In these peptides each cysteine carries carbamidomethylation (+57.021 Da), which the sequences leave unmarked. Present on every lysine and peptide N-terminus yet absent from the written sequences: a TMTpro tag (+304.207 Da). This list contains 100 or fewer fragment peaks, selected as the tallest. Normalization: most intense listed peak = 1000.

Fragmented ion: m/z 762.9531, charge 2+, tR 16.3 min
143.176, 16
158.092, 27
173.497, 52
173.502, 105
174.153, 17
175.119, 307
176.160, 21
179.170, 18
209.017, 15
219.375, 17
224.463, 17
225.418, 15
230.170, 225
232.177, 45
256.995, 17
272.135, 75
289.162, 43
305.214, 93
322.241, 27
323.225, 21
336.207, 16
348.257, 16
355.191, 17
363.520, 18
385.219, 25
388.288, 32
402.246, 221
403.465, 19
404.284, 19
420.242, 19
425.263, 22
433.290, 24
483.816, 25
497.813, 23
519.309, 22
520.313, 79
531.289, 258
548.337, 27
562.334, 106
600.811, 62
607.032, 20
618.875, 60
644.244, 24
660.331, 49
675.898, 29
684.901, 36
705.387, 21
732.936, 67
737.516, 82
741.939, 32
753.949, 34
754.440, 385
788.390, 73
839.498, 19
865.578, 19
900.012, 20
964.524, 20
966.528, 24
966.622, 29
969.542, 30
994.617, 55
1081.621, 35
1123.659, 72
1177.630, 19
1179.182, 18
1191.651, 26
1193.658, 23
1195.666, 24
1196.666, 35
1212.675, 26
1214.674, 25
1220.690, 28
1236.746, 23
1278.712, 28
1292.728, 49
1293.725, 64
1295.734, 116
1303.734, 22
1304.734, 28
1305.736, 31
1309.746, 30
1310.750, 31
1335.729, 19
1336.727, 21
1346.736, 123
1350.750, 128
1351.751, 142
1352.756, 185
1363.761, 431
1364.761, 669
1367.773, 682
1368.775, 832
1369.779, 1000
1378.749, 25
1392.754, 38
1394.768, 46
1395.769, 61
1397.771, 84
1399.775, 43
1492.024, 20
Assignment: KQEELNR
Match probability: 0.99
Modified residues: only the fixed ones | Monoisotopic mass: 1523.8917 Da | Error: -0.0 ppm | Intensity explained: 24% | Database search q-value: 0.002 | Protein match: Secretory carrier-associated membrane protein (Scamp3, E9PTW1) | Position in protein: 105-111 | Order taken from the database: none
Fragment annotation:
ion	m/z
y1	175.119
y2	289.162
y3	402.246
y4	531.289
y5	660.331
y6	788.390
b1	737.516
b2	865.578
b3	994.617
b4	1123.659
b4²⁺	562.334
b5	1236.746
b5²⁺	618.875
b6²⁺	675.898
y1-NH3	158.092
y2-NH3	272.135
y3-NH3	385.219
a3	966.622
precursor-H2O²⁺	753.949
precursor-NH3²⁺	754.440
tag ion	305.214

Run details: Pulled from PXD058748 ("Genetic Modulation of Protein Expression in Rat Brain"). Taxonomy: Rattus norvegicus. Sample conditions: material: whole brain. The peptides come from proteins digested with trypsin. The fragmentation method was HCD, and the measurements were made on Orbitrap Fusion.